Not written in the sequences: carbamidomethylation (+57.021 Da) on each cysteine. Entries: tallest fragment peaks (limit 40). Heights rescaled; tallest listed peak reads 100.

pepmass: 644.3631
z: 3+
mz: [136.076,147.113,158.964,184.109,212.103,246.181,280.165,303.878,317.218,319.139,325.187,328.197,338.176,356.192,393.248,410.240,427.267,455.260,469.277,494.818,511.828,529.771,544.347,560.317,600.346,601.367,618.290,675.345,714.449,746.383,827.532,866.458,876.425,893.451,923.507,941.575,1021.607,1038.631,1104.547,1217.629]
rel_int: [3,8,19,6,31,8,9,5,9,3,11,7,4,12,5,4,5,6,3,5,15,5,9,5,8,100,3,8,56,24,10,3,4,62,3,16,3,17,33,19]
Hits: {"KFGNIDAFPNLLGGGLAVK": 0.99}
PTMs: none
Mass error: -0.1 ppm
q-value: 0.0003
Taxon: Nitrososphaera viennensis
Neutral mass: 1930.067 Da
Peak labels: {"y1": 147.113, "y2": 246.181, "y3": 317.218, "y6": 544.347, "y7": 601.367, "y8": 714.449, "y9": 827.532, "y10": 941.575, "y11": 1038.631, "b5": 560.317, "b6": 675.345, "b6++": 338.176, "b7": 746.383, "b8": 893.451, "b10": 1104.547, "b11": 1217.629, "y11-NH3": 1021.607, "b8-NH3": 876.425, "internal PN-CO": 184.109, "internal PN": 212.103, "internal FGN": 319.139, "internal PNL": 325.187}

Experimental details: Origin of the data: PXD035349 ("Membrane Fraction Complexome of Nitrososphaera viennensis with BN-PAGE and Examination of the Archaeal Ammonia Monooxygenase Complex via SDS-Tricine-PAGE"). Material from Nitrososphaera viennensis EN76 was analysed. Recorded for this sample: strain: EN76; material: membrane fraction; medium: freshwater medium with ammonium chloride and pyruvate; setting: continuous bioreactor culture; extract: n-dodecyl-beta-D-maltoside solubilised membrane proteins, gel bands. The digesting enzyme was trypsin. MS used: Q Exactive HF. Multiply charged fragments may be listed at their singly charged m/z, since the data were charge-deconvoluted.